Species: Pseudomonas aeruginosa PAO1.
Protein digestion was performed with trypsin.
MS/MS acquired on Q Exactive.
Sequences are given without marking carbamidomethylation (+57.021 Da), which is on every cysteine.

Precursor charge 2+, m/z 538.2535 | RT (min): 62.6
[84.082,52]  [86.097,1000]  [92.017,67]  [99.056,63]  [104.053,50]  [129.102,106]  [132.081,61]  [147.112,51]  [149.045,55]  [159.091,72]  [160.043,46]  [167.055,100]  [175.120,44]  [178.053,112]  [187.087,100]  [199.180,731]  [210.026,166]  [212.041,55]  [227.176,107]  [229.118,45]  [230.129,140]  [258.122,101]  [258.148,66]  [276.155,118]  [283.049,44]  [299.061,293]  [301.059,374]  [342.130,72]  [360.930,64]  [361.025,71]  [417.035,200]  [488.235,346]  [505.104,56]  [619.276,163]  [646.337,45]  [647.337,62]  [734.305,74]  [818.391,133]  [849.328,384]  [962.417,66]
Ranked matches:
1. LIDDMPDEK | 99%
Molecular formula: C45H74N10O18S
Calculated mass: 1074.4903 Da
Matched intensity: 58%
Backbone bonds with an ion: 7 of 8
Source protein: Threonine--tRNA ligase (thrS, Q9I099)
Residues: 159-167
Precursor neutral mass: 1074.492 Da
Order not fixed by the main ion series: P6-D7
Assigned peaks:
ion	m/z
K-NH3 immonium	84.082
L/I immonium	86.097
M immonium	104.053
y1-H2O	129.102
y1	147.112
a2	199.180
b2	227.176
internal ID	229.118
y2-H2O	258.148
y2	276.155
internal PDE	342.130
y4	488.235
y5	619.276
y6	734.305
y7	849.328
y8	962.417